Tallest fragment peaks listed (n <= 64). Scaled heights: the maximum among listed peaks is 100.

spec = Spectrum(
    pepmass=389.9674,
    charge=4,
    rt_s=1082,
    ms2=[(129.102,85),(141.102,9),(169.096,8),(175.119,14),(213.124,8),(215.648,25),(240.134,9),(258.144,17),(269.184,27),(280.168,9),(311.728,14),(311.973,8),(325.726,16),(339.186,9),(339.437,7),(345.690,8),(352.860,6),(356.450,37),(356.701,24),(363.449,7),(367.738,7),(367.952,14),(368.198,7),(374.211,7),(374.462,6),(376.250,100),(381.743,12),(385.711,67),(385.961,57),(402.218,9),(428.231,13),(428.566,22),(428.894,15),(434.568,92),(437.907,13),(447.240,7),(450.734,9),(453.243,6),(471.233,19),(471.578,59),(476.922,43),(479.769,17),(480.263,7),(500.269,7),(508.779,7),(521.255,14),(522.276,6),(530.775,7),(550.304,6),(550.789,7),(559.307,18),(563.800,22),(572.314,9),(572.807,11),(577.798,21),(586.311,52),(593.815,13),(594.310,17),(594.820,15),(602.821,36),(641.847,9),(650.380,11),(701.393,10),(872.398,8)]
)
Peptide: KQRADSRESLKPAA [0.90]
Calculated mass: 1555.8431 Da; Backbone bonds with an ion: 4 of 13; Residues the ladder does not order: Q2-D5, S6-L10, P12-A14
Peak identities:
  258.144 y3
  479.769 y9++
  476.922 y13+++
  586.311 b10++
  563.800 y11-H2O++
  240.134 b2-NH3
  521.255 b9-NH3++
  577.798 b10-NH3++
  641.847 b11-NH3++
  385.711 precursor-NH3++++
  471.233 int(QRAD)
  385.961 precursor-NH3++++ M+1

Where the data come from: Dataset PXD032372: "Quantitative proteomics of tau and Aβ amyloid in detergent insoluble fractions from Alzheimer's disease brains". The origin of the sample is Homo sapiens. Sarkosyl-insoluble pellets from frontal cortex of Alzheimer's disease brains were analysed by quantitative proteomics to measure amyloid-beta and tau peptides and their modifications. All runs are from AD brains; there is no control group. Sample details: material: frontal cortex; clinical group: Alzheimer's disease. Protein digestion was performed with Lys-N. Instrument = Orbitrap Eclipse; fragmentation = HCD.